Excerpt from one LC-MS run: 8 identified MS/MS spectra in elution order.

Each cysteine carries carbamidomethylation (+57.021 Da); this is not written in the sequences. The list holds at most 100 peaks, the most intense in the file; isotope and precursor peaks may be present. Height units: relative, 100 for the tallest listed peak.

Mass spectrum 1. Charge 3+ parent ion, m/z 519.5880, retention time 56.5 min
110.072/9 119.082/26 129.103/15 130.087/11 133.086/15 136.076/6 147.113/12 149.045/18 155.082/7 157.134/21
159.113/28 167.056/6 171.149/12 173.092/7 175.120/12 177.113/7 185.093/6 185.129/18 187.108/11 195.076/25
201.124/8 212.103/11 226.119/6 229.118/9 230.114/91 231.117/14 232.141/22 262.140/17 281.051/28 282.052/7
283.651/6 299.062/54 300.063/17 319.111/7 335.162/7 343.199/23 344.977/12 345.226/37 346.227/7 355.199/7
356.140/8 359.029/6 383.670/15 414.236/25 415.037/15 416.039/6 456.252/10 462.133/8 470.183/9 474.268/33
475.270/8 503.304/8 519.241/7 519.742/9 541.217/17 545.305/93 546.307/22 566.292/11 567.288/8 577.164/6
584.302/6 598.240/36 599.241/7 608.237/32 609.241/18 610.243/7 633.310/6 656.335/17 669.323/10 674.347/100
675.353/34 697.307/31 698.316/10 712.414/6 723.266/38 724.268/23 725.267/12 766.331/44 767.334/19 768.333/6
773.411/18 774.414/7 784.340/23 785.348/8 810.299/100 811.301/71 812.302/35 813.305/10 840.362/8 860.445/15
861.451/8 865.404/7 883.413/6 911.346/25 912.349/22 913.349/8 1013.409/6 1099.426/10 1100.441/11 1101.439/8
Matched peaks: 110.072: Imm-H, 155.082: b2-CH4SO, 175.120: y1, 232.141: y2, 343.199: internal GVSV, 345.226: y3, 346.227: y3 isotope, 356.140: b3, 383.670: b8-H2O++, 456.252: y4-H2O, 470.183: b4, 474.268: y4, 475.270: y4 isotope, 541.217: b5, 545.305: y5, 546.307: y5 isotope, 598.240: b6, 599.241: b6 isotope, 633.310: b7-CH4SO, 656.335: y6-H2O, 674.347: y6, 675.353: y6 isotope, 697.307: b7, 698.316: b7 isotope, 766.331: b8-H2O, 767.334: b8-H2O isotope, 768.333: b8-H2O 2nd isotope, 773.411: y7, 774.414: y7 isotope, 784.340: b8, 785.348: b8 isotope, 860.445: y8, 861.451: y8 isotope, 865.404: b9-H2O, 883.413: b9
ID: M[Oxidation]AHNAGVSVEAELGR [0.99]

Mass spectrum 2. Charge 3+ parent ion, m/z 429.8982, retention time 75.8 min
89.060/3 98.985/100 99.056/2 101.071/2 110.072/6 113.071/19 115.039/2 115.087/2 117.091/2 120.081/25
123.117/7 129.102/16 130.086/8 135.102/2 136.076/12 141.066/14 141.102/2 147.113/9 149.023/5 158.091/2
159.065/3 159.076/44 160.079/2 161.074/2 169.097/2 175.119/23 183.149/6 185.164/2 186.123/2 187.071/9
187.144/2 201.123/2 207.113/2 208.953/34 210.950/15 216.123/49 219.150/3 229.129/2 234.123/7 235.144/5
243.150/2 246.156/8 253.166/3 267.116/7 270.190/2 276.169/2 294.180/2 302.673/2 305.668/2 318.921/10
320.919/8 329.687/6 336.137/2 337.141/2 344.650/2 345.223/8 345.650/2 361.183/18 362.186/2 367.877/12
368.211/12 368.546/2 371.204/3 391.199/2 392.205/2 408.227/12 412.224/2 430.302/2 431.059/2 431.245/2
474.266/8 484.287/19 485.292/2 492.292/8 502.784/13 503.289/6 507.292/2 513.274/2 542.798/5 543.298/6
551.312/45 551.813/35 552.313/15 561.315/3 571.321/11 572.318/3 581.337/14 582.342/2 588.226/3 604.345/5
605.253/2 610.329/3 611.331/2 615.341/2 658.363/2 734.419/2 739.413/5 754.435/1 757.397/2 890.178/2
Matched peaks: 120.081: Imm-F, 158.091: y1-NH3, 159.076: a2, 160.079: a2 isotope, 175.119: y1, 187.071: b2, 229.129: y2-NH3, 246.156: y2, 345.223: y3, 367.877: y9+++, 368.211: y9+++ isotope, 368.546: y9+++ 2nd isotope, 492.292: y4, 502.784: y8++, 503.289: y8++ isotope, 513.274: internal NRLE, 542.798: y9-NH3++, 543.298: y9-NH3++ isotope, 551.312: y9++, 551.813: y9++ isotope, 552.313: y9++ 2nd isotope, 610.329: internal PNRLE, 611.331: internal PNRLE isotope, 734.419: y6, 757.397: internal PNRLEF
ID: DAPNRLEFVAR [0.99]

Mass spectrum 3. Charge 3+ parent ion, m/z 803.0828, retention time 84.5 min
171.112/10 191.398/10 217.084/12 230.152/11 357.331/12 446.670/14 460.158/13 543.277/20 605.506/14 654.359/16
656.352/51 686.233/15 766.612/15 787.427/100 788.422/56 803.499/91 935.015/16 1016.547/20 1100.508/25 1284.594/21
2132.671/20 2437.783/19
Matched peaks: 543.277: b5, 654.359: y11++, 656.352: b6, 787.427: y7, 1016.547: y9, 1100.508: b10
ID: KADEVIVDDDKYTKPSDEVLK [0.90]

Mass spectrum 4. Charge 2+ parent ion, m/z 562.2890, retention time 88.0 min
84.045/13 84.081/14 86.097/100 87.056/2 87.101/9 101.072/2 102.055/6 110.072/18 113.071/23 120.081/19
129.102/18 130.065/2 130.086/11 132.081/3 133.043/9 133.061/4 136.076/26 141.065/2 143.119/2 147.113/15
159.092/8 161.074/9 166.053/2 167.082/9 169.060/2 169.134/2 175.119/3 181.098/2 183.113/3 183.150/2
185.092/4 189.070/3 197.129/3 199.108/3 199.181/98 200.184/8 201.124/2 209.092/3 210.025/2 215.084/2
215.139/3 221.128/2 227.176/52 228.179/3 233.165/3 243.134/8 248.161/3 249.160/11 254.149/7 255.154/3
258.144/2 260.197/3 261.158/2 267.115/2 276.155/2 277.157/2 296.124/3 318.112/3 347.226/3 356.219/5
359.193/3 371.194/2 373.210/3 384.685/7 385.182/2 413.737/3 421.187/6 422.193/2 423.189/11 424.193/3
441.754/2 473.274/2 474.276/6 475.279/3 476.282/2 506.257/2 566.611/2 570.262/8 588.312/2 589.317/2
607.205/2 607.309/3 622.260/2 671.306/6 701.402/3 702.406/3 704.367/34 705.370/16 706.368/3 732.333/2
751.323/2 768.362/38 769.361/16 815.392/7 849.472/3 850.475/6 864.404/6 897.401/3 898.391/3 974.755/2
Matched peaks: 84.045: Imm-E-H2O, 84.081: Imm-K-NH3, 86.097: Imm-L/I, 87.101: Imm-L/I isotope, 102.055: Imm-E, 120.081: Imm-F, 129.102: y1-H2O, 130.086: y1-NH3, 147.113: y1, 181.098: internal PT-H2O, 199.108: internal PT, 199.181: a2, 200.184: a2 isotope, 215.139: internal LE-CO, 227.176: b2, 228.179: b2 isotope, 243.134: internal LE, 258.144: y2-H2O, 276.155: y2, 356.219: b3, 359.193: y3-CH4SO, 384.685: y6++, 423.189: y3, 424.193: y3 isotope, 570.262: y4, 607.309: y5-CH4SO, 671.306: y5, 704.367: y6-CH4SO, 705.370: y6-CH4SO isotope, 706.368: y6-CH4SO 2nd isotope, 751.323: y6-NH3, 768.362: y6, 769.361: y6 isotope, 897.401: y7
ID: LLEPTFM[Oxidation]EK [0.99]

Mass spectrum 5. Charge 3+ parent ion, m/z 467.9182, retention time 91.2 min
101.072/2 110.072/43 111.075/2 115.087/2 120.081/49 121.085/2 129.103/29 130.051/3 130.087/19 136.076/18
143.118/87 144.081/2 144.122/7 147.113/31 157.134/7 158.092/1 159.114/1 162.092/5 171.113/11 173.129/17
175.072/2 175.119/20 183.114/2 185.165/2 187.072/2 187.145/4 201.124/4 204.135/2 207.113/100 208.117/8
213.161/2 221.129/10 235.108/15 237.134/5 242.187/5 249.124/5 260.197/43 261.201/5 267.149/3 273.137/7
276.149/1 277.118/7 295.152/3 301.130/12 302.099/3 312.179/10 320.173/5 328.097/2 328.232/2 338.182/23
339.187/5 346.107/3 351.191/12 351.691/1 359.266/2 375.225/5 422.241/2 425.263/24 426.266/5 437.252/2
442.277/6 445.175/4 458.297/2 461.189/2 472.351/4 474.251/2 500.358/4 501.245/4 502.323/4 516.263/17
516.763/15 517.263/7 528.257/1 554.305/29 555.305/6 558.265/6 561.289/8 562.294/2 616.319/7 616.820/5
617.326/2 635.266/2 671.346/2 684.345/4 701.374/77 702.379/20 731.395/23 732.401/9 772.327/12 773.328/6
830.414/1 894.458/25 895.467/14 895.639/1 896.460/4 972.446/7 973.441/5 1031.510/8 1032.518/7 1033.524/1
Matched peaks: 110.072: Imm-H, 111.075: Imm-H isotope, 129.103: y1-H2O, 130.087: y1-NH3, 136.076: Imm-Y, 143.118: a2, 144.122: a2 isotope, 147.113: y1, 171.113: b2, 242.187: y2-H2O, 260.197: y2, 261.201: y2 isotope, 302.099: internal GED, 320.173: internal TVH-H2O, 338.182: internal TVH, 339.187: internal TVH isotope, 375.225: y3, 437.252: internal VTVH, 501.245: internal TVHY, 516.263: y9++, 516.763: y9++ isotope, 517.263: y9++ 2nd isotope, 561.289: y5, 562.294: y5 isotope, 616.319: y11++, 616.820: y11++ isotope, 617.326: y11++ 2nd isotope, 671.346: b6, 701.374: p++, 731.395: y7, 732.401: y7 isotope, 894.458: y8, 895.467: y8 isotope, 1031.510: y9, 1032.518: y9 isotope, 1033.524: y9 2nd isotope
ID: AVTVHYGLGEDLK [0.99]

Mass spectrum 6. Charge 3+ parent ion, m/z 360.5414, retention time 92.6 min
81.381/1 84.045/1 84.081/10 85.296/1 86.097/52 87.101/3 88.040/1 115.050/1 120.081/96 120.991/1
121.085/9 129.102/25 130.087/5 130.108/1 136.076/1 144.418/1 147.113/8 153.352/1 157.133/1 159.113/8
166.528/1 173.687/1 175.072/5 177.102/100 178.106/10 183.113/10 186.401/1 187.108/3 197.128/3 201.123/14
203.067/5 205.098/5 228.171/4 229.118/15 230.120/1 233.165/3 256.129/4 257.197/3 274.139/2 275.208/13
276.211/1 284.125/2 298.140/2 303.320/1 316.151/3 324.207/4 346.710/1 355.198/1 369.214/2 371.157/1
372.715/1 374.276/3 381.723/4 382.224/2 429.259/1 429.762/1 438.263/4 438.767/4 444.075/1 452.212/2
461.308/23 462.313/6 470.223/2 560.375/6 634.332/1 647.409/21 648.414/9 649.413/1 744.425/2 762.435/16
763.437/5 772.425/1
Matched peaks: 84.081: Imm-K-NH3, 86.097: Imm-L/I, 87.101: Imm-L/I isotope, 88.040: Imm-D, 120.081: Imm-F, 121.085: Imm-F isotope, 129.102: y1-H2O, 130.087: y1-NH3, 130.108: y1-H2O isotope, 147.113: y1, 159.113: internal SV-CO, 175.072: internal DS-CO, 177.102: a2, 178.106: a2 isotope, 187.108: internal SV, 201.123: internal LD-CO, 203.067: internal DS, 205.098: b2, 228.171: internal VK, 229.118: internal LD, 230.120: internal LD isotope, 256.129: internal SVS-H2O, 257.197: y2-H2O, 274.139: internal SVS, 275.208: y2, 276.211: y2 isotope, 298.140: internal LDS-H2O, 316.151: internal LDS, 324.207: y6++, 372.715: y7-H2O++, 374.276: y3, 381.723: y7++, 382.224: y7++ isotope, 429.259: y8-H2O++, 429.762: y8-H2O++ isotope, 438.263: y8++, 438.767: y8++ isotope, 461.308: y4, 462.313: y4 isotope, 560.375: y5, 647.409: y6, 648.414: y6 isotope, 649.413: y6 2nd isotope, 744.425: y7-H2O, 762.435: y7, 763.437: y7 isotope
ID: GFLDSVSVKK [0.99]

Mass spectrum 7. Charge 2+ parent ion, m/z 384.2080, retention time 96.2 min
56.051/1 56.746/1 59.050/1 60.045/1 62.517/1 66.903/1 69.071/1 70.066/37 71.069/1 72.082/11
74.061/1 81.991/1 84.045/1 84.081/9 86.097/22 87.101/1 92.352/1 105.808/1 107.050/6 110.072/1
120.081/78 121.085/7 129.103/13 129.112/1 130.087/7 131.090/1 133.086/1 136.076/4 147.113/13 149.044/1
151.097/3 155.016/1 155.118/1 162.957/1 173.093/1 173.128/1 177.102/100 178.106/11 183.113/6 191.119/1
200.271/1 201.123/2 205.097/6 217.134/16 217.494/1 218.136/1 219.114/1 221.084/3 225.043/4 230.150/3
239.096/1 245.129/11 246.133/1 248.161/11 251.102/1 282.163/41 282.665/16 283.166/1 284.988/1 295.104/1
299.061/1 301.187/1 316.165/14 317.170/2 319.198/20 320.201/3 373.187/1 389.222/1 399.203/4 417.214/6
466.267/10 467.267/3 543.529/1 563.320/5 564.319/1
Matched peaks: 70.066: Imm-P, 71.069: Imm-P isotope, 74.061: Imm-T, 84.081: Imm-K-NH3, 120.081: Imm-F, 121.085: Imm-F isotope, 129.103: y1-H2O, 130.087: y1-NH3, 131.090: y1-NH3 isotope, 147.113: y1, 173.093: internal AT, 177.102: a2, 178.106: a2 isotope, 191.119: internal FA-CO, 205.097: b2, 217.134: internal FP-CO, 218.136: internal FP-CO isotope, 219.114: internal FA, 230.150: y2-H2O, 245.129: internal FP, 246.133: internal FP isotope, 248.161: y2, 282.163: y5++, 282.665: y5++ isotope, 283.166: y5++ 2nd isotope, 301.187: y3-H2O, 316.165: internal PFA, 317.170: internal PFA isotope, 319.198: y3, 320.201: y3 isotope, 417.214: internal PFAT, 466.267: y4, 467.267: y4 isotope, 563.320: y5, 564.319: y5 isotope
ID: GFPFATK [0.99]

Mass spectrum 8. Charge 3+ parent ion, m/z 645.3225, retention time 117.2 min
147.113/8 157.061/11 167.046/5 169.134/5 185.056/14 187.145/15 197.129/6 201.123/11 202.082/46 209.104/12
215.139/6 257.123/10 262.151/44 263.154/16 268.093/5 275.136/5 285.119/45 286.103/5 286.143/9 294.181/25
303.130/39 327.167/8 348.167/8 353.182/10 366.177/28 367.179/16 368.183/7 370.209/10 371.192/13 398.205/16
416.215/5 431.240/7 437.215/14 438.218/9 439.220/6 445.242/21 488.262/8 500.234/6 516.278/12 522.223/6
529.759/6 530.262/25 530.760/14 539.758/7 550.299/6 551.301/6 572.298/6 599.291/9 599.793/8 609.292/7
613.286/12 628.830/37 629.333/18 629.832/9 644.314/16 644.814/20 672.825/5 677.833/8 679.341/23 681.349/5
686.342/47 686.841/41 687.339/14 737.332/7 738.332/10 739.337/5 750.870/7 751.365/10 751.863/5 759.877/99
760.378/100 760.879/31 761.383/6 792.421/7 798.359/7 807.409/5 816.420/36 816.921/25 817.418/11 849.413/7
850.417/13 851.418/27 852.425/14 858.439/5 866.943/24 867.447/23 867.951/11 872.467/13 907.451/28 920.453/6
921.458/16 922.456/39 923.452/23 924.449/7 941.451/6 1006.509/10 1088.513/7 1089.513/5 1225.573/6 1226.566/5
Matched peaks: 147.113: y1, 185.056: b2-NH3, 187.145: internal TL-CO, 197.129: internal TL-H2O, 201.123: internal SL, 202.082: b2, 215.139: internal TL, 275.136: a3, 285.119: b3-H2O, 286.103: b3-NH3, 294.181: y2, 303.130: b3, 398.205: b4-H2O, 416.215: b4, 431.240: y3, 488.262: y4, 628.830: y11++, 629.333: y11++ isotope, 629.832: y11++ 2nd isotope, 677.833: y12-NH3++, 686.342: y12++, 686.841: y12++ isotope, 687.339: y12++ 2nd isotope, 750.870: y13-H2O++, 751.365: y13-NH3++, 751.863: y13-NH3++ isotope, 759.877: y13++, 760.378: y13++ isotope, 760.879: y13++ 2nd isotope, 761.383: y13++ 3rd isotope, 807.409: y14-H2O++, 816.420: y14++, 816.921: y14++ isotope, 817.418: y14++ 2nd isotope, 866.943: y15++, 867.447: y15++ isotope, 867.951: y15++ 2nd isotope, 872.467: y8
ID: SNTLFDNNRPSSLGHFK [0.99]

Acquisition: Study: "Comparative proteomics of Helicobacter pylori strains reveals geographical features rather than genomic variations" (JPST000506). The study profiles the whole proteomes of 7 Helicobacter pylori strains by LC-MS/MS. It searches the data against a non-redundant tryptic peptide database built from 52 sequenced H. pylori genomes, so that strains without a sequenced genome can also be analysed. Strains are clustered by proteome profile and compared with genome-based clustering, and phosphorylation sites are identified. The sample: organism: Helicobacter pylori. Protease: trypsin.